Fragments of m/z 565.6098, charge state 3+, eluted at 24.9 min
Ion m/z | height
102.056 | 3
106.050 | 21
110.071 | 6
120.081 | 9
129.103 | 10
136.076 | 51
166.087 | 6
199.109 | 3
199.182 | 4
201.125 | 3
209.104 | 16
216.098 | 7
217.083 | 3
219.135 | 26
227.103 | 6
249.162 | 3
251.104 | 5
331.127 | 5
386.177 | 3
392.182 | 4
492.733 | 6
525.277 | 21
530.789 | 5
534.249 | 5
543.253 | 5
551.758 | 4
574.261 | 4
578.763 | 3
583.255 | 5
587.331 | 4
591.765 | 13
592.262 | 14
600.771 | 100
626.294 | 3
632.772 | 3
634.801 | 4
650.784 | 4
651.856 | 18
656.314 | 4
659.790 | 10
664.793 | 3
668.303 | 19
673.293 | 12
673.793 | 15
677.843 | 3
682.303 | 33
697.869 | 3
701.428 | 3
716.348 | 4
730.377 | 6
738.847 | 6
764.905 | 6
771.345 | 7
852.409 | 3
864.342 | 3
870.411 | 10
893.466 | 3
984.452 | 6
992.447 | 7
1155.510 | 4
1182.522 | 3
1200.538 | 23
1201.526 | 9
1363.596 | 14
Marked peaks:
* 600.77 = b11++
* 136.08 = imm Y
* 682.30 = b12++
* 219.14 = y2+
* 1200.54 = b11+
* 106.05 = y1+
* 209.10 = b2+
* 673.79 = b12-NH3++
* 1363.60 = b12+
* 592.26 = b11-NH3++
* 591.77 = b11-H2O++
* 673.29 = b12-H2O++
* 870.41 = b8+
* 120.08 = imm F
* 771.35 = b7+
* 216.10 = int NT
* 492.73 = b9++
* 738.85 = b13++
* 110.07 = imm H
* 984.45 = b9+
* 543.25 = b10++
* 534.25 = b10-H2O++
* 331.13 = int NTD
* 656.31 = b6+
* 392.18 = int DYI
* 386.18 = b7++
* 852.41 = b8-H2O+
* 1182.52 = b11-H2O+
* 217.08 = int TD
* 201.13 = y2-H2O+
Match: AHKFGDDVNTDYIIS
Match probability: 0.99
PTMs: none; Elemental formula: C75H111N19O26; Monoisotopic mass: 1693.7948 Da; Precursor error: +7.5 ppm; Explained intensity: 68%; Bond coverage: 10 of 14; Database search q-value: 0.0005; Stretches of unproven order: A1-H2, K3-D6

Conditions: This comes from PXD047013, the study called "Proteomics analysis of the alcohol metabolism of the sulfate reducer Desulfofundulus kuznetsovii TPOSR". The sample originates from Desulfofundulus sp. TPOSR. Experimental condition: strain: TPOSR (DSM 110707); genome: GCF_011393055.1; material: cells; treatment: methanol (20 mM) as electron donor; time: mid-exponential phase. Protease: trypsin. The peptide ions were fragmented by HCD; the mass spectrometer was Orbitrap Exploris 480.